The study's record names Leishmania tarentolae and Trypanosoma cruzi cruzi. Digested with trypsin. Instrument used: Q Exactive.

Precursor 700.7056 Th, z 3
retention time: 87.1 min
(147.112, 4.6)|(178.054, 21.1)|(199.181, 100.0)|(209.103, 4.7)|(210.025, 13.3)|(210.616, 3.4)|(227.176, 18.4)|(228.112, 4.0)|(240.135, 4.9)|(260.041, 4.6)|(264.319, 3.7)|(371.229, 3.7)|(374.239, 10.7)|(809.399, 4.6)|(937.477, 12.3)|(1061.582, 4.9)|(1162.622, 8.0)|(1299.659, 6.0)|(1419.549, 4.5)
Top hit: LIGTVMDAHTEETSIKGGLK (confidence 90%)
Modifications: none
Elemental formula: C90H154N24O31S
Error: +0.8 ppm
Matched intensity: 71%
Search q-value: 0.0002
Interpreted peaks: 147.112 [y1] | 374.239 [y4] | 1061.582 [y10] | 1162.622 [y11] | 937.477 [y18++] | 227.176 [b2] | 199.181 [a2] | 209.103 [internal AH] | 371.229 [internal IGTV]